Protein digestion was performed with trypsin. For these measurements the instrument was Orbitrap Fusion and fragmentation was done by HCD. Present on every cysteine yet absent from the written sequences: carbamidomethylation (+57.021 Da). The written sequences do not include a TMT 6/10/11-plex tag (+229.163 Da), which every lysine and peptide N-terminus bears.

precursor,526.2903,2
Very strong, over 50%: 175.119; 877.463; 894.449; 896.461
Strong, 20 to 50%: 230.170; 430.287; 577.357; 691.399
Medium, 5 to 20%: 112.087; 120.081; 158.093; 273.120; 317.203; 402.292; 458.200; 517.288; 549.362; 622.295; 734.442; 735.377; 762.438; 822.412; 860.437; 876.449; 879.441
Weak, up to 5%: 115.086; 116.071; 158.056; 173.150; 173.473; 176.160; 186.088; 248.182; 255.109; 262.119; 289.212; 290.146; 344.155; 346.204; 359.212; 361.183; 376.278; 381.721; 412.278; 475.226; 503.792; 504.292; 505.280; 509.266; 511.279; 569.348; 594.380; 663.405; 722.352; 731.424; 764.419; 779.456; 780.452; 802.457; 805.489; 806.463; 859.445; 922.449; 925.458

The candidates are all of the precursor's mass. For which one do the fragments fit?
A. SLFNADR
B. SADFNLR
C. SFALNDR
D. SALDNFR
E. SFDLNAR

Option A. Matched b and y ions per candidate: 12 for A, 4 for B, 6 for C, 4 for D and 4 for E.

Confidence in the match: near certain
Ion assignments: immonium R-NH3 at 112.087 | immonium F at 120.081 | y1-NH3 at 158.093 | y1 at 175.119 | internal-NA at 186.088 | tag ion at 230.170 | internal-FN at 262.119 | y2-NH3 at 273.120 | y2 at 290.146 | b1 at 317.203 | y3-NH3 at 344.155 | y3 at 361.183 | a2 at 402.292 | b2-H2O at 412.278 | b2 at 430.287 | y4-NH3 at 458.200 | y4 at 475.226 | precursor-H2O²⁺ at 517.288 | a3 at 549.362 | b3 at 577.357 | y5 at 622.295 | a4 at 663.405 | b4 at 691.399 | a5 at 734.442 | y6 at 735.377 | b5 at 762.438 | b6-H2O at 859.445 | b6-NH3 at 860.437 | b6 at 877.463